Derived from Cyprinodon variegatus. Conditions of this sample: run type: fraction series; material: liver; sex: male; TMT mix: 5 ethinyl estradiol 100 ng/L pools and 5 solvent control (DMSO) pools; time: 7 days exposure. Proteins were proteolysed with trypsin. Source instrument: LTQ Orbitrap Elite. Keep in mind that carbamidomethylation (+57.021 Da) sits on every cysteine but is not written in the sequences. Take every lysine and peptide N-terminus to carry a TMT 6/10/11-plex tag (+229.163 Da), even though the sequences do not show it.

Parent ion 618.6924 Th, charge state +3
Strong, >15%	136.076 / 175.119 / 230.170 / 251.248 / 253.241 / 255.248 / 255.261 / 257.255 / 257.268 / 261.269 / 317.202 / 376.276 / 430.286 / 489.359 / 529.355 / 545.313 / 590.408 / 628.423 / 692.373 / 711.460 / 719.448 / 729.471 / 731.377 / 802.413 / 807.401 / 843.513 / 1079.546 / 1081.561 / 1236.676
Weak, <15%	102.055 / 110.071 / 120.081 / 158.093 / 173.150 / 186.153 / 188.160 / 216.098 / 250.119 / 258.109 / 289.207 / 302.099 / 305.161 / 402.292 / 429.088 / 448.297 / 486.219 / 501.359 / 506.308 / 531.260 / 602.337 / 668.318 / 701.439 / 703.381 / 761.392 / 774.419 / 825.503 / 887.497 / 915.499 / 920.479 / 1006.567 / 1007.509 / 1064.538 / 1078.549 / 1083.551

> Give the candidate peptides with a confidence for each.
SIVVTNYEETIK
Probability: 99%
Competing matches: none in contention

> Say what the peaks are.
* 102.055 = immonium E
* 136.076 = immonium Y
* 230.170 = tag ion
* 289.207 = a1
* 317.202 = b1
* 376.276 = y1
* 402.292 = a2
* 430.286 = b2
* 489.359 = y2
* 501.359 = a3
* 529.355 = b3
* 590.408 = y3
* 628.423 = b4
* 701.439 = y4-18
* 711.460 = b5-18
* 719.448 = y4
* 729.471 = b5
* 825.503 = b6-18
* 843.513 = b6

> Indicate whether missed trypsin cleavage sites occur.
No site was missed.